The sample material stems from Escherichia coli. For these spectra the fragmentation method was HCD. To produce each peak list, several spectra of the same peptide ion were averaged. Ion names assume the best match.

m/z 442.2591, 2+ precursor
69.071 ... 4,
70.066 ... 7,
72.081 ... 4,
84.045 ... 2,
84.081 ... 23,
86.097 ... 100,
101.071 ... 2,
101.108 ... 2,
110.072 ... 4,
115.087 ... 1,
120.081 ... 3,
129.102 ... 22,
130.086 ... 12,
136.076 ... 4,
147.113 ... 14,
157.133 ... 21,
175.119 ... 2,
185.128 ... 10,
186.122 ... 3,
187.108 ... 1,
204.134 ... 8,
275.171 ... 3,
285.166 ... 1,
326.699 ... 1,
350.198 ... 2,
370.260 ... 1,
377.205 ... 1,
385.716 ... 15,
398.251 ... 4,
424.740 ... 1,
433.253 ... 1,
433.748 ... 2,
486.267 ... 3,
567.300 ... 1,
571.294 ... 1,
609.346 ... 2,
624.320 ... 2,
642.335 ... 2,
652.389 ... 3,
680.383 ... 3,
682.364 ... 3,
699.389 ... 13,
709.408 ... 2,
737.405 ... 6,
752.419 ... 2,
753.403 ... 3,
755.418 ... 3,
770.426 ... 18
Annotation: y1 +K at 147.11; y2 +G at 204.13; y3 +A at 275.17; y5 +PN at 486.27; y7 +GR at 699.39; y7++ at 350.20; y8 +A at 770.43; y8++ at 385.72; b2 +IA at 185.13; b4 +GR at 398.25; b6 +PN at 609.35; b7 +A at 680.38; b8 +G at 737.41; y1-H2O at 129.10; y1-NH3 at 130.09; y2-H2O at 186.12; y2-NH3 at 187.11; y7-NH3 at 682.36; y8-NH3 at 753.40; y8-NH3++ at 377.21; a2 at 157.13; a4 at 370.26; a7 at 652.39; a8 at 709.41; prec-H2O++ at 433.25; prec-NH3++ at 433.75; AGR internal at 285.17; immonium P at 70.07; immonium K-NH3 at 84.08; immonium L/I at 86.10; immonium K at 101.11
Possible sequences: {"IAGRPNAGK": "99%"}
Modifications: none; Calculated monoisotopic mass: 882.5035 Da; Matched intensity: 88%; From protein: tRNA modification GTPase MnmE (mnmE, P25522); Protein positions: 221-229